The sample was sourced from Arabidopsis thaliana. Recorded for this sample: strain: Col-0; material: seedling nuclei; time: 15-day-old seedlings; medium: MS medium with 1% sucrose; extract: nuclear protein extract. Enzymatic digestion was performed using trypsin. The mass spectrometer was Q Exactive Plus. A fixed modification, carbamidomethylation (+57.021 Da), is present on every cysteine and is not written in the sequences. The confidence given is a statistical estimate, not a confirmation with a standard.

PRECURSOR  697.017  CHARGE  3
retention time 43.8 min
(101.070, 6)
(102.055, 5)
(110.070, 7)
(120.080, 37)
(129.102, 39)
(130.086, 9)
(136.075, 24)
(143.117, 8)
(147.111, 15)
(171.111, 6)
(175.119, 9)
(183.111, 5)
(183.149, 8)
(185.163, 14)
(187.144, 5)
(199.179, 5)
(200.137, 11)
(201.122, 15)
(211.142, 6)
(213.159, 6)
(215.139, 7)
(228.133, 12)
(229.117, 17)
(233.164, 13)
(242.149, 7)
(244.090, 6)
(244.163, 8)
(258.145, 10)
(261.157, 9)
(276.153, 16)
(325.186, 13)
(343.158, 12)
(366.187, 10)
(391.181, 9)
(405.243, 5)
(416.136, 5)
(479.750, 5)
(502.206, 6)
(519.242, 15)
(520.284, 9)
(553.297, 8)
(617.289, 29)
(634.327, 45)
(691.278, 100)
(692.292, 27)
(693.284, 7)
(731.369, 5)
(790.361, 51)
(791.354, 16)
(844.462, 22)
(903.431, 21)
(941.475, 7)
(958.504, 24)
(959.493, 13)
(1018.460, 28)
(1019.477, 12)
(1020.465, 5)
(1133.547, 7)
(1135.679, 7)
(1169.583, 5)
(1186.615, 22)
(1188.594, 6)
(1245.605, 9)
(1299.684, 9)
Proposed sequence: KYLDNPLNIDLVGDQDEK, 99%
Formula: C91H145N23O33
Matched intensity: 75%
Cleavages seen: 14 of 17
Neutral mass: 2088.029 Da
Order not shown by the fragments: K1-L3, G13-D14
Labelled peaks:
101.070 → immonium Q
102.055 → immonium E
129.102 → y1-H2O
130.086 → y1-NH3
136.075 → immonium Y
147.111 → y1
183.149 → int(PL-CO)
185.163 → int(LV-CO)
200.137 → int(LN-CO)
201.122 → int(LD-CO)
211.142 → int(PL)
213.159 → int(LV)
228.133 → int(LN)
229.117 → int(LD)
244.090 → int(DQ)
258.145 → y2-H2O
276.153 → y2
325.186 → int(NPL)
343.158 → int(LDN)
366.187 → b6^2
391.181 → y3
405.243 → b3
416.136 → int(GDQD)
479.750 → b8^2
502.206 → y4-NH3
519.242 → y4
520.284 → b4
553.297 → int(PLNID)
617.289 → b5-NH3
634.327 → b5
691.278 → y6
731.369 → b6
790.361 → y7
844.462 → b7
903.431 → y8
941.475 → b8-NH3
958.504 → b8
1018.460 → y9
1169.583 → b10-NH3
1186.615 → b10
1245.605 → y11
1299.684 → b11